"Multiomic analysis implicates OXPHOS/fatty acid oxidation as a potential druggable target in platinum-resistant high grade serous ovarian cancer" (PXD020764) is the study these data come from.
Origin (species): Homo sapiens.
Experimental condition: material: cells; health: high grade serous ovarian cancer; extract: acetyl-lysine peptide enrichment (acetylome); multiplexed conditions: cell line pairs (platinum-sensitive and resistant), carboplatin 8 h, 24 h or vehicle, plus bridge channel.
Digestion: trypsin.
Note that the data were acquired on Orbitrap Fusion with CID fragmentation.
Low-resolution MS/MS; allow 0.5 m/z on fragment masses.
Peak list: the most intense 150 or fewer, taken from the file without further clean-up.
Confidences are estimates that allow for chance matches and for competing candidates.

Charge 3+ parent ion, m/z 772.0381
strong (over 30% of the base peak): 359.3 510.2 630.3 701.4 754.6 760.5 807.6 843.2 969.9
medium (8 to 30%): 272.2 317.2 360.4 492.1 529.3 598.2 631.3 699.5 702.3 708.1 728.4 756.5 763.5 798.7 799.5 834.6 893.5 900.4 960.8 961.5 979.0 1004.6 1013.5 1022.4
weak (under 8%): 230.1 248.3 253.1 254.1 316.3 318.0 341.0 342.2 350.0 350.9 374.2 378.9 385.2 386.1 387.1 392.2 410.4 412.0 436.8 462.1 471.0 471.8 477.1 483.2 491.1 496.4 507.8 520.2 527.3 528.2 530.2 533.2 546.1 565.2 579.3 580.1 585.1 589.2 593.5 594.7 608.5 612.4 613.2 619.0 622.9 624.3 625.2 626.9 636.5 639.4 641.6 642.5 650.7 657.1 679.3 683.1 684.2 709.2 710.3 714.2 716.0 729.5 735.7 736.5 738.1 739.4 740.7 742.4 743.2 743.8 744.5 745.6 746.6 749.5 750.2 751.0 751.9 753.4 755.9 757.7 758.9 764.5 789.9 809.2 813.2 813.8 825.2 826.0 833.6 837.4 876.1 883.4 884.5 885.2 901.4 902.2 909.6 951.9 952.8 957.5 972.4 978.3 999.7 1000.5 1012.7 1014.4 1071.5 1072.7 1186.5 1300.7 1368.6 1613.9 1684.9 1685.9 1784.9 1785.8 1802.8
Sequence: [TMT6plex]-SPGGGGGGGSGNDNNQAATK[Acetyl]SPR, 99%
PTMs: a TMT 6/10/11-plex tag on the N-terminus and acetylation on K20; Residues the ladder does not order: P2-G8, G9-G11, N15-A17, P22-R23
Peak identities: 272.2 y2+; 317.2 b1+; 359.3 y3+; 360.4 y3+ isotope; 510.2 b4-H2O+; 529.3 y4+; 530.2 y4+ isotope; 612.4 y5-H2O+; 624.3 b6-H2O+; 630.3 y5+; 631.3 y5+ isotope; 701.4 y6+; 702.3 y6+ isotope; 708.1 y13++ or b15++; 728.4 a8+; 756.5 b8+; 807.6 b17++; 843.2 b18++; 893.5 b19++; 900.4 y8+ or b10+; 957.5 b11+; 969.9 b20-H2O++ or b20-NH3++; 1022.4 b21++; 1071.5 b12+; 1072.7 b12+ isotope; 1186.5 b13+; 1300.7 b14+; 1785.8 b19+